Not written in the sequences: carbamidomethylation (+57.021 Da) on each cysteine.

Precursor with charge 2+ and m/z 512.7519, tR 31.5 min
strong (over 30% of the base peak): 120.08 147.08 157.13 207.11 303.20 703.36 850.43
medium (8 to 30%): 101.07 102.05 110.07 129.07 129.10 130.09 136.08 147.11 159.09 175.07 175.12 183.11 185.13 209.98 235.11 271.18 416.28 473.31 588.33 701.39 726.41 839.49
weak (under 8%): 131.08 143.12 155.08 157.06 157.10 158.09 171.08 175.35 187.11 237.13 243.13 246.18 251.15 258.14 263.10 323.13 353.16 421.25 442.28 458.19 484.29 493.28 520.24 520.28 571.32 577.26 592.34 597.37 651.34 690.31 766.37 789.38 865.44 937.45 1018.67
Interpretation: SSFDDGIGVK 99%
PTMs: none
Formula: C44H69N11O17
Calculated mass: 1023.4873 Da
Precursor mass error: +1.9 ppm
Share of listed intensity explained: 54%
Bond coverage: 9 of 9
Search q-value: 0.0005
Precursor neutral mass: 1023.489 Da
Order not shown by the fragments: none
Assigned peaks:
m/z 120.08: imm(F)
m/z 129.10: y1-H2O+
m/z 130.09: y1-NH3+
m/z 147.08: a2+
m/z 147.11: y1+
m/z 157.06: b2-H2O+
m/z 157.10: internal GV
m/z 175.07: b2+
m/z 207.11: internal SF-CO
m/z 235.11: internal SF
m/z 246.18: y2+
m/z 263.10: internal FD
m/z 303.20: y3+
m/z 416.28: y4+
m/z 473.31: y5+
m/z 588.33: y6+
m/z 703.36: y7+
m/z 850.43: y8+
m/z 937.45: y9+

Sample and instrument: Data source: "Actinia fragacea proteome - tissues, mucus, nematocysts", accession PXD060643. Material from Actinia fragacea was analysed. Conditions of this sample: extract: SDT buffer protein extract, trypsin digest. Proteolytic enzyme: trypsin. The data come from Q Exactive HF.